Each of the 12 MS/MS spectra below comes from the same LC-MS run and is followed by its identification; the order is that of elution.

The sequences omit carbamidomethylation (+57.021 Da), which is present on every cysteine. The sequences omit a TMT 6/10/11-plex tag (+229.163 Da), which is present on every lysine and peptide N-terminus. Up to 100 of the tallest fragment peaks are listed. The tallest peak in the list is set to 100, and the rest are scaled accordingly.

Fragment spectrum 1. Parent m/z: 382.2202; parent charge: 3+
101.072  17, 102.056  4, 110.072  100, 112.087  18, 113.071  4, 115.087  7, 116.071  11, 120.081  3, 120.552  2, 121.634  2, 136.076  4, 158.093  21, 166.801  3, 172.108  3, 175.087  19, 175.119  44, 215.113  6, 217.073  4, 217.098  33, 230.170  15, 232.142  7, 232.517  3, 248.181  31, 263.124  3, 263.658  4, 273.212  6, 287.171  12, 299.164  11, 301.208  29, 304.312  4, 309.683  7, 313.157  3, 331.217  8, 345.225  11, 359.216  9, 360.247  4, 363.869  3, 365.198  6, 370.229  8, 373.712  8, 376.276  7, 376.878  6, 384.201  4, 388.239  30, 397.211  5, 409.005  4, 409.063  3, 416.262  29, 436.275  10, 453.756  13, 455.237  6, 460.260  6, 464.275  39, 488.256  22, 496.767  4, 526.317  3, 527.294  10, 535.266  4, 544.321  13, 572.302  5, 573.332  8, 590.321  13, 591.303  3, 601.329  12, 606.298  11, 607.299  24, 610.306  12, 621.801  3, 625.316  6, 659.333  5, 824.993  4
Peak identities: 175.119 y1 +R | 232.142 y2 +G | 345.225 y3 +L | 416.262 y4 +A | 544.321 y5 +Q | 301.208 b1 +A | 464.275 b2 +Y | 601.329 b3 +H | 365.198 b4(2+) +Q | 158.093 y1-NH3 | 215.113 y2-NH3 | 527.294 y5-NH3 | 273.212 a1 | 436.275 a2 | 573.332 a3 | 101.072 imm Q | 110.072 imm H | 112.087 imm R-NH3 | 136.076 imm Y | 230.170 tag ion
Candidate: AYHQALGR - 99%
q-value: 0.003

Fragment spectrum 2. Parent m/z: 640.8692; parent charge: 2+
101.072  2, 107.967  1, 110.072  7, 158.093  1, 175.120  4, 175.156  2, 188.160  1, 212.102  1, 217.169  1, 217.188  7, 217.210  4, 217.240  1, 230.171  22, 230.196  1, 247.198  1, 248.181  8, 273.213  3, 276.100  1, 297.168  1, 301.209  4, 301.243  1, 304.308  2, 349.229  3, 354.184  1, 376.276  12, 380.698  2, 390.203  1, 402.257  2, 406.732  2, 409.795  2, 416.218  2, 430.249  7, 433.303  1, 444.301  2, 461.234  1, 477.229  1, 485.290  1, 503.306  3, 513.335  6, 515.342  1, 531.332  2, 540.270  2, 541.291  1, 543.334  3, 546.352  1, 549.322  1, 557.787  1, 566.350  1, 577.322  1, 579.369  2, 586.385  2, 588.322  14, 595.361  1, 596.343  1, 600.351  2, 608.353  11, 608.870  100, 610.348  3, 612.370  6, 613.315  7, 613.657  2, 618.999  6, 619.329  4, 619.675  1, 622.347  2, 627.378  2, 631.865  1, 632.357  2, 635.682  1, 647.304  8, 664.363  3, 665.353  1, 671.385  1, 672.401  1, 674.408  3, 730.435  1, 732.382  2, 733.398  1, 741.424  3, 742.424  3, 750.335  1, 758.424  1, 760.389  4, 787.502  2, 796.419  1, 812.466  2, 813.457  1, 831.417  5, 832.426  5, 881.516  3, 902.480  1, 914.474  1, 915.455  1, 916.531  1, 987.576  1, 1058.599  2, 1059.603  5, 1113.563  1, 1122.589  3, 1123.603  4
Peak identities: 376.276 y1 +K | 610.348 y3 +SM[Oxidation] | 301.209 b1 +A | 430.249 b2 +E | 543.334 b3 +I | 671.385 b4 +Q | 758.424 b5 +S | 674.408 y4-CH4SO | 916.531 y6-CH4SO | 273.213 a1 | 402.257 a2 | 515.342 a3 | 608.870 parent-CH4SO(2+) | 631.865 parent-H2O(2+) | 632.357 parent-NH3(2+) | 101.072 imm Q | 230.171 tag ion
Candidate: AEIQSM[Oxidation]K - 90%
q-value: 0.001

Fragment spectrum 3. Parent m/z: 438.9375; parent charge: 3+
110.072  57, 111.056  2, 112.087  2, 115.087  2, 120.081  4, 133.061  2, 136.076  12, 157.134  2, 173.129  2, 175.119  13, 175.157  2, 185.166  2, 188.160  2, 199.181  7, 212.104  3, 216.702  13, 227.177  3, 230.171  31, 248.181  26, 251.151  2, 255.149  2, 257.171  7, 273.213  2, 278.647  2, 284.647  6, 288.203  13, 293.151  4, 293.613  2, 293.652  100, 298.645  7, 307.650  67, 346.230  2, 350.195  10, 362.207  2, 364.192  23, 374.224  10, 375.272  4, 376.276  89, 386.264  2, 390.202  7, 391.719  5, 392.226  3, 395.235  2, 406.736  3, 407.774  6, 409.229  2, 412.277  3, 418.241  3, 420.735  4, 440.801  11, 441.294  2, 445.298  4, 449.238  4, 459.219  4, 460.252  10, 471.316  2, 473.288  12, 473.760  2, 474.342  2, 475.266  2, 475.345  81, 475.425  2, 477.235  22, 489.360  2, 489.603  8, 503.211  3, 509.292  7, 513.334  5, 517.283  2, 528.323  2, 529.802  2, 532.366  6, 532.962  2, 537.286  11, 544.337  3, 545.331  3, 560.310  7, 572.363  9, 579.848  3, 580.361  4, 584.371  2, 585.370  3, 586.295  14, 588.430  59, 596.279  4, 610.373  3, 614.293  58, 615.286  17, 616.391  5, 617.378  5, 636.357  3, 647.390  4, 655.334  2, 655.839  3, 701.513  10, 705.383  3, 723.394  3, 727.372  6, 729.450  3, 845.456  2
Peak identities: 376.276 y1 +K | 475.345 y2 +V | 588.430 y3 +L | 701.513 y4 +L | 390.202 b1 +C | 477.235 b2 +S | 614.293 b3 +H | 307.650 b3(2+) | 727.372 b4 +L | 364.192 b4(2+) | 420.735 b5(2+) +L | 459.219 b2-H2O | 596.279 b3-H2O | 298.645 b3-H2O(2+) | 362.207 a1 | 449.238 a2 | 586.295 a3 | 199.181 internal LL-CO | 227.177 internal LL | 251.151 internal HL | 110.072 imm H | 230.171 tag ion
Candidate: CSHLLVK - 99%
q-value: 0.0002

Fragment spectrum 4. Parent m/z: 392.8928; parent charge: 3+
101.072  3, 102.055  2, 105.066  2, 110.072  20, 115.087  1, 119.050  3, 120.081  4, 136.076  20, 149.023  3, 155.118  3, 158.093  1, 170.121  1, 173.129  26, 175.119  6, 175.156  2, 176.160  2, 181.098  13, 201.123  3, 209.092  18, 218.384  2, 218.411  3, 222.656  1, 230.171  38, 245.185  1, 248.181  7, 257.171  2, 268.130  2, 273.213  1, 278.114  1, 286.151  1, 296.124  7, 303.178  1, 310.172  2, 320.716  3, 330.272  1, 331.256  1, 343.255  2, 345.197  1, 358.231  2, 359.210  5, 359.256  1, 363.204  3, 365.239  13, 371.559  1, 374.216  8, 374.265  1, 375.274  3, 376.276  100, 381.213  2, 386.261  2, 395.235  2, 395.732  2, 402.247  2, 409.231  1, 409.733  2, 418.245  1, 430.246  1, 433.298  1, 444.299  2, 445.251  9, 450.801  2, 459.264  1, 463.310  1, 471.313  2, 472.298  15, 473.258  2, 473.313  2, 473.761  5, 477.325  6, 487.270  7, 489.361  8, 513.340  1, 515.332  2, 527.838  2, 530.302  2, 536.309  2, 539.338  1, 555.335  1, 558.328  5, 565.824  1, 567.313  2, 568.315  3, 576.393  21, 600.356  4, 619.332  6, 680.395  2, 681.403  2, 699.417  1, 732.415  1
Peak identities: 175.119 y1 +R | 303.178 y2 +Q | 374.216 y3 +A | 445.251 y4 +A | 558.328 y5 +I | 409.733 y7(2+) +IM[Oxidation] | 359.210 b1 +E | 472.298 b2 +I | 619.332 b3 +M[Oxidation] | 732.415 b4 +I | 158.093 y1-NH3 | 286.151 y2-NH3 | 555.335 b3-CH4SO | 444.299 a2 | 371.559 parent-CH4SO(3+) | 101.072 imm Q | 102.055 imm E | 230.171 tag ion
Candidate: EIM[Oxidation]IAAQR - 90%
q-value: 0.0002

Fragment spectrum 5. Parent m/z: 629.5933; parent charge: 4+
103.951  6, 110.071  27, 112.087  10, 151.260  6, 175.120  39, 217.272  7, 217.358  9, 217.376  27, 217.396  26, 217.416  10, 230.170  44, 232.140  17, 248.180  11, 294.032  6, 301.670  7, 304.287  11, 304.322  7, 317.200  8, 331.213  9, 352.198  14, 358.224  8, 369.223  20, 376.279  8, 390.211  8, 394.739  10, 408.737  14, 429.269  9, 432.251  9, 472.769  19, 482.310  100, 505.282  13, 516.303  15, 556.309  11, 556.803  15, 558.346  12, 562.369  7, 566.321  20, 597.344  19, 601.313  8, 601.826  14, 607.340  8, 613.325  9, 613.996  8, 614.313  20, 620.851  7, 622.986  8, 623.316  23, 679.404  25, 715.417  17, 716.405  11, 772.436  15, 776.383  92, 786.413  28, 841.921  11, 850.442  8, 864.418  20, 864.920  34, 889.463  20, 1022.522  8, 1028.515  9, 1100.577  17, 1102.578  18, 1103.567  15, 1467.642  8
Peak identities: 175.120 y1 +R | 1100.577 y6 | 601.313 y7(2+) +T | 786.413 y11(2+) | 850.442 y12(2+) +Q | 429.269 b2 +AQ | 566.321 b3 +H | 679.404 b4 +L | 408.737 b5(2+) +H | 472.769 b6(2+) +Q | 841.921 y12-NH3(2+) | 556.309 b8-NH3(2+) | 110.071 imm H | 112.087 imm R-NH3 | 230.170 tag ion
Candidate: AQHLHQLAADTYKEFER - 98%
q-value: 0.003

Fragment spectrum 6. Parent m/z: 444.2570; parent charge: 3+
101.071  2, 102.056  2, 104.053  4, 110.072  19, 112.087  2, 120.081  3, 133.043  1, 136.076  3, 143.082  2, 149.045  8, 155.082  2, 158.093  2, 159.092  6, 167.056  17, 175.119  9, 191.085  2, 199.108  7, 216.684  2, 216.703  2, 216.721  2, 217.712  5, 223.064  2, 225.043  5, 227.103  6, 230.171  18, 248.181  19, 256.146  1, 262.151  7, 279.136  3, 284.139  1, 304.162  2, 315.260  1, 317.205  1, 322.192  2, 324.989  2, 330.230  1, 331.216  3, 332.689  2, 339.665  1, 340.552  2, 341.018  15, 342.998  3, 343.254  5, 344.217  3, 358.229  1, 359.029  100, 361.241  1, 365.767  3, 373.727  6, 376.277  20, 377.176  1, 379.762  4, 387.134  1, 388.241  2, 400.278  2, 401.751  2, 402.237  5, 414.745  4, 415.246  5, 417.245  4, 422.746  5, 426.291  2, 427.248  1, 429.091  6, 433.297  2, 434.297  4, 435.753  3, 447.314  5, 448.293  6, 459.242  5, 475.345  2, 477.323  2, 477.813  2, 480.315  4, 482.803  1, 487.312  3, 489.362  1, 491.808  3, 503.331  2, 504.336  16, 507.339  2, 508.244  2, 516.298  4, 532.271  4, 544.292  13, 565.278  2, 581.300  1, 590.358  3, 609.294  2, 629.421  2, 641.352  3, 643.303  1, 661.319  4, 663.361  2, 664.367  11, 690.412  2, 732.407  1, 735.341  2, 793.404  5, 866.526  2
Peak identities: 376.277 y1 +K | 447.314 y2 +A | 504.336 y3 +G | 690.412 y4 +W | 358.229 b2 +AG | 415.246 b3 +G | 544.292 b4 +E | 641.352 b5 +P | 487.312 y3-NH3 | 330.230 a2 | 516.298 a4 | 102.056 imm E | 159.092 imm W | 230.171 tag ion
Candidate: AGGEPWGAK - 90%
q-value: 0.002

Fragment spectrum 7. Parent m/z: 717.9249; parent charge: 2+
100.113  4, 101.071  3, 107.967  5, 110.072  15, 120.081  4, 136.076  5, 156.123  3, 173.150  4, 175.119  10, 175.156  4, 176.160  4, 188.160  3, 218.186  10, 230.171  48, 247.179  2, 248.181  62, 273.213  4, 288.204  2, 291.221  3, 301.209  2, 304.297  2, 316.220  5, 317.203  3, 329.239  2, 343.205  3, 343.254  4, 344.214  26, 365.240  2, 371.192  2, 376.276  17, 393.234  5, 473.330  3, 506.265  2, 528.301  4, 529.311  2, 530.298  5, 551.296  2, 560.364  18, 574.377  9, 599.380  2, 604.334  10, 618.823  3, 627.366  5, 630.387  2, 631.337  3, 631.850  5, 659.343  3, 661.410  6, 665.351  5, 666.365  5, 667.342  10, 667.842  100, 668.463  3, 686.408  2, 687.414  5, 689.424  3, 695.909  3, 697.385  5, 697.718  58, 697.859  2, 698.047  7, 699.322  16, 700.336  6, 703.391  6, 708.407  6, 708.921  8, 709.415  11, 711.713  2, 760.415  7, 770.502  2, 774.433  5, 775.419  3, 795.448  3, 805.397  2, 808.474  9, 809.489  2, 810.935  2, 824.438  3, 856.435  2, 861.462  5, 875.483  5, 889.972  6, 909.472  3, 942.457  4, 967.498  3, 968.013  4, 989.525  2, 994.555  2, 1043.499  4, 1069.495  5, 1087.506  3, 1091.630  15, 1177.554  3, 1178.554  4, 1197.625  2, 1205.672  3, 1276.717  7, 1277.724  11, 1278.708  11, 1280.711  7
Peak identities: 376.276 y1 +K | 560.364 y3 +PS | 661.410 y4 +T | 808.474 y5 +F | 1091.630 y8 +PSV | 344.214 b1 +N | 528.301 b3 +PS | 627.366 b4 +V | 774.433 b5 +F | 875.483 b6 +T | 316.220 a1 | 708.921 parent-H2O(2+) | 709.415 parent-NH3(2+) | 120.081 imm F | 230.171 tag ion
Candidate: NPSVFTPSK - 99%
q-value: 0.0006

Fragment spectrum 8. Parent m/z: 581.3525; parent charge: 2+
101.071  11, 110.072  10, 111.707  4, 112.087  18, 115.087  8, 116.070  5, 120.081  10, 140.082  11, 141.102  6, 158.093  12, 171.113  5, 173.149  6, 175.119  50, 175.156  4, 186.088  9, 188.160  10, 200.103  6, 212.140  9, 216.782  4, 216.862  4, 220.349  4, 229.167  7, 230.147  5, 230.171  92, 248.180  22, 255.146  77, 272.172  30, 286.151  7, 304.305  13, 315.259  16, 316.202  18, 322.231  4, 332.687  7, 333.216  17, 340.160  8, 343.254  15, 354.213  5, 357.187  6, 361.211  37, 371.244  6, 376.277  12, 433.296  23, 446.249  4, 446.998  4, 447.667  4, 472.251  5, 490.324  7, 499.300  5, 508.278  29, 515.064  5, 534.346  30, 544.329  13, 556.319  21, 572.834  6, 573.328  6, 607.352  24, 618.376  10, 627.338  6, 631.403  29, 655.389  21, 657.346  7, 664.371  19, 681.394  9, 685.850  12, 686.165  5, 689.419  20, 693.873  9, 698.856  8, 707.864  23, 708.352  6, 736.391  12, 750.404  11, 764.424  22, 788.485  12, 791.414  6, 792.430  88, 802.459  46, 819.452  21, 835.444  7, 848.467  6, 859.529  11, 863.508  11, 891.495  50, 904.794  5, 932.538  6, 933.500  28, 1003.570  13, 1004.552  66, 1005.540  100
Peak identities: 175.119 y1 +R | 544.329 y5 | 819.452 y7 +FQ | 343.254 b1 +I | 490.324 b2 +F | 618.376 b3 +Q | 689.419 b4 +A | 788.485 b5 +V | 859.529 b6 +A | 158.093 y1-NH3 | 286.151 y2-NH3 | 357.187 y3-NH3 | 315.259 a1 | 572.834 parent-NH3(2+) | 101.071 imm Q | 112.087 imm R-NH3 | 120.081 imm F | 230.171 tag ion
Candidate: IFQAVAQR - 90%
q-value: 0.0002
Probable second peptide in the scan: MFVGQVPR (2+), giving 272.172 y2 | 371.244 y3 | 499.300 y4 | 508.278 b2 | 556.319 y5 | 607.352 b3 | 655.389 y6 | 664.371 b4 | 792.430 b5 | 802.459 y7 | 891.495 b6

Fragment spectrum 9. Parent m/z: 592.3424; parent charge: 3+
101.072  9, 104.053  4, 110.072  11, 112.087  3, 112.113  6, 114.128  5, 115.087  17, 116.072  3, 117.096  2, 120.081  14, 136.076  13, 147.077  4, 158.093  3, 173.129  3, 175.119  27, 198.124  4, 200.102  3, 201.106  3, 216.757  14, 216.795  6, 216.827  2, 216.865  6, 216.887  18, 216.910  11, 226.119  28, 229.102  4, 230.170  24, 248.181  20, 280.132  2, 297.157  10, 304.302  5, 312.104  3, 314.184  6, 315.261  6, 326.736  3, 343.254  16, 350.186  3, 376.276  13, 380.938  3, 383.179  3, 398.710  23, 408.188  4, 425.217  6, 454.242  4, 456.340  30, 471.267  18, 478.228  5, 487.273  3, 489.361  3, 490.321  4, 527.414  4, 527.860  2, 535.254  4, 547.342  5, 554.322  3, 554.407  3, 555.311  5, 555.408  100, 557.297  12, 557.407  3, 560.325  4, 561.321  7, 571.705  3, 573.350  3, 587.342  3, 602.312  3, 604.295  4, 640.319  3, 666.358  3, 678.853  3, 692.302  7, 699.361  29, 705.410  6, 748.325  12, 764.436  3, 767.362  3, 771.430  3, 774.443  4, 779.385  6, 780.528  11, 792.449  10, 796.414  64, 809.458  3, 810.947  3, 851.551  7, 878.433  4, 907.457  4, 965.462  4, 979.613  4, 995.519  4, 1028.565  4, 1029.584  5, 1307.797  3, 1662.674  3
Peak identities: 175.119 y1 +R | 471.267 y4 +PAQ | 602.312 y5 +M | 699.361 y6 +P | 350.186 y6(2+) | 796.414 y7 +P | 398.710 y7(2+) | 995.519 y9 +AQ | 343.254 b1 +L | 456.340 b2 +L | 555.408 b3 +V | 780.528 b5 +PQ | 851.551 b6 +A | 979.613 b7 +Q | 158.093 y1-NH3 | 454.242 y4-NH3 | 779.385 y7-NH3 | 907.457 y8-NH3 | 315.261 a1 | 527.414 a3 | 198.124 internal PQ-CO | 200.102 internal QA | 201.106 internal PM-CO | 226.119 internal PQ | 229.102 internal PM | 297.157 internal PQA | 425.217 internal PQAQ | 101.072 imm Q | 104.053 imm M | 112.087 imm R-NH3 | 230.170 tag ion
Candidate: LLVPQAQPPMPAQR - 90%
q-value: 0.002

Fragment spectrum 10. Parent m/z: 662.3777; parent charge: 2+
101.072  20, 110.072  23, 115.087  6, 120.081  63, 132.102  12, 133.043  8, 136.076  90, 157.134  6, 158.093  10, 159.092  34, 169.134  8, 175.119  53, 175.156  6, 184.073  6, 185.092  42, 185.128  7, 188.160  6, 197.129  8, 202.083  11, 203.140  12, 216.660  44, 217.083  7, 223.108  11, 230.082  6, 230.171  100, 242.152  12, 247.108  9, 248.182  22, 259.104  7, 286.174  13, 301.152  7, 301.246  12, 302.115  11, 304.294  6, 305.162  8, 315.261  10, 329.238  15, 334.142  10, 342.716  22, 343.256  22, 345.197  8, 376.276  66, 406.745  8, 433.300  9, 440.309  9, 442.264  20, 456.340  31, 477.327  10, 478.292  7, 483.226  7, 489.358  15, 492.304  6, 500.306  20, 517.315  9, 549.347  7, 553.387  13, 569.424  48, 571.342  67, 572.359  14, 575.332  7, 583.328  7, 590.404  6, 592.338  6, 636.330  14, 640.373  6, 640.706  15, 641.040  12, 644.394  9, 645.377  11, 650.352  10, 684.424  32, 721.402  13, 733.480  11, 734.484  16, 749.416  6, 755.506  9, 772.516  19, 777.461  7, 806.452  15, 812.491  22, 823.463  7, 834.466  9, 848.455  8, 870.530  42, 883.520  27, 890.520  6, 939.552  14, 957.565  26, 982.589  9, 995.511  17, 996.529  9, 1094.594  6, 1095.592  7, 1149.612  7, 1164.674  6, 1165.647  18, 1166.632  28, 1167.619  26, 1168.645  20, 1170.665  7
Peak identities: 175.119 y1 +R | 575.332 y5 | 848.455 y7 +CI | 995.511 y8 +F | 329.238 b1 +V | 636.330 b3 +FC | 749.416 b4 +I | 806.452 b5 +G | 1149.612 b8 +PVF | 158.093 y1-NH3 | 305.162 y2-NH3 | 301.246 a1 | 120.081 imm F | 133.043 imm C(cam) | 230.171 tag ion
Candidate: VFCIGPVFR - 90%
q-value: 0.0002

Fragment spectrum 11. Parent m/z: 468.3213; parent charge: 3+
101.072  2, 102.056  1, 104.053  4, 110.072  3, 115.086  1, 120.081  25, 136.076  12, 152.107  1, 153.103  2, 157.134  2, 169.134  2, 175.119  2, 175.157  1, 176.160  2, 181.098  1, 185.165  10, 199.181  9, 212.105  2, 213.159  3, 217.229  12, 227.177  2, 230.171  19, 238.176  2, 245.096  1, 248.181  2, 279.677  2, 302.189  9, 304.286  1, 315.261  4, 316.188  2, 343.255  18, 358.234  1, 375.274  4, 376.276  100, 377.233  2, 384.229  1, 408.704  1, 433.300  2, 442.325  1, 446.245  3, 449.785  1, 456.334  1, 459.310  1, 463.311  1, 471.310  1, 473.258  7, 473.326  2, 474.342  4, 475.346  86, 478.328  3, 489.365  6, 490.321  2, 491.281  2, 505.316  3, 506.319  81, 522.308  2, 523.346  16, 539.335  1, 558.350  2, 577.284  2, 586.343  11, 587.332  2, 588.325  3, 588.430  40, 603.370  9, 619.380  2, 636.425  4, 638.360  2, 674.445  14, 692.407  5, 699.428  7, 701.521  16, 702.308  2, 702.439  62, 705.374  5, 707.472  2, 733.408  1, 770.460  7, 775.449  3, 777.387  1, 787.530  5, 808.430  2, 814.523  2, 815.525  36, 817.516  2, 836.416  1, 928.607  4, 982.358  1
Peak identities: 376.276 y1 +K | 475.346 y2 +V | 238.176 y2(2+) | 588.430 y3 +L | 343.255 b1 +L | 506.319 b2 +Y | 603.370 b3 +P | 702.439 b4 +V | 815.525 b5 +L | 928.607 b6 +L | 315.261 a1 | 478.328 a2 | 674.445 a4 | 787.530 a5 | 185.165 internal VL-CO | 199.181 internal LL-CO | 213.159 internal VL | 227.177 internal LL | 136.076 imm Y | 230.171 tag ion
Candidate: LYPVLLVK - 99%
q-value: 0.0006
Probable second peptide in the scan: QDILAIFK (3+), giving 473.258 b2 | 523.346 y2 | 586.343 b3 | 699.428 b4 | 707.472 y4 | 770.460 b5

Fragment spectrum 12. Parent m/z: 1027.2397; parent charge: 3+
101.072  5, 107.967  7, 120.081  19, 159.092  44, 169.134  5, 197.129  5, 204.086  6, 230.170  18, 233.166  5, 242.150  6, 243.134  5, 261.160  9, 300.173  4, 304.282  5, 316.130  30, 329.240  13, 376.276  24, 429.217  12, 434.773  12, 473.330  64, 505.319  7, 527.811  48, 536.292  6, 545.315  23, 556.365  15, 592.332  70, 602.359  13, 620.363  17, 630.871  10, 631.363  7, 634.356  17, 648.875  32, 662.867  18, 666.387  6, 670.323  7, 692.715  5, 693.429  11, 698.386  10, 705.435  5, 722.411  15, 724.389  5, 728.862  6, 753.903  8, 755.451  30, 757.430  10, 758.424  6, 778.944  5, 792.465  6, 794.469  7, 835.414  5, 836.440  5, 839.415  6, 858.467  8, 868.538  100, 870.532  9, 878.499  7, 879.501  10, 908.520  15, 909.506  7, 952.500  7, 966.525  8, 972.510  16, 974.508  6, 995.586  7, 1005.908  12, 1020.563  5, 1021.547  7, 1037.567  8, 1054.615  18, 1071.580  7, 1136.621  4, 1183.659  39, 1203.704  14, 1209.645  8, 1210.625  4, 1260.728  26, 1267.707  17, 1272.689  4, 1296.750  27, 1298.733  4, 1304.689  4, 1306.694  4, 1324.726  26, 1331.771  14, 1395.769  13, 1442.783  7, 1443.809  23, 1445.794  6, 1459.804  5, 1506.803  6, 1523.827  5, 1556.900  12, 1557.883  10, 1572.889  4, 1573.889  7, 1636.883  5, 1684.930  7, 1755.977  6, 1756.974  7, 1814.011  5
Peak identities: 376.276 y1 +K | 473.330 y2 +P | 620.363 y3 +M[Oxidation] | 757.430 y4 +H | 858.467 y5 +T | 972.510 y6 +N | 1071.580 y7 +V | 536.292 y7(2+) | 1267.707 y9 +PV | 634.356 y9(2+) | 1324.726 y10 +G | 662.867 y10(2+) | 1395.769 y11 +A | 698.386 y11(2+) | 1523.827 y12 +Q | 1636.883 y13 +L | 329.240 b1 +V | 545.315 b3 +SE | 755.451 b5 +PL | 868.538 b6 +L | 1054.615 b7 +W | 1183.659 b8 +E | 1296.750 b9 +L | 1443.809 b10 +F | 1556.900 b11 +L | 1684.930 b12 +Q | 1755.977 b13 +A | 556.365 y3-CH4SO | 693.429 y4-CH4SO | 794.469 y5-CH4SO | 908.520 y6-CH4SO | 1203.704 y9-CH4SO | 602.359 y9-CH4SO(2+) | 1260.728 y10-CH4SO | 1306.694 y10-H2O | 630.871 y10-CH4SO(2+) | 1331.771 y11-CH4SO | 666.387 y11-CH4SO(2+) | 1506.803 y12-NH3 | 753.903 y12-NH3(2+) | 1005.908 parent-CH4SO(3+) | 169.134 internal PV-CO | 197.129 internal PV | 233.166 internal LF-CO | 242.150 internal LQ | 243.134 internal EL | 261.160 internal LF | 300.173 internal LW | 316.130 internal WE | 429.217 internal LWE | 101.072 imm Q | 120.081 imm F | 159.092 imm W | 230.170 tag ion | 1756.974 b13 iso1
Candidate: VSEPLLWELFLQAGPVVNTHM[Oxidation]PK - 99%
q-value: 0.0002

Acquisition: organism=Rattus norvegicus. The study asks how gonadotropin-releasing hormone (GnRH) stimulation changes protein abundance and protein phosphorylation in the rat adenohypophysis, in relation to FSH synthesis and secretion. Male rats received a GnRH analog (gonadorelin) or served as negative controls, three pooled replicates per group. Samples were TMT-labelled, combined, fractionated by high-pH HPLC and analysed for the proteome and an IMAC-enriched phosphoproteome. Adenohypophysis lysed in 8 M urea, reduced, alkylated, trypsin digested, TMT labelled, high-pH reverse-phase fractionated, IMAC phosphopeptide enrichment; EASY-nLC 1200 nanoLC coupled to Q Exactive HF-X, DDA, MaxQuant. Recorded for this sample: material: adenohypophysis; multiplexed conditions: negative control and GnRH (gonadorelin) treated. Protease: trypsin. Precursor fragmentation: HCD.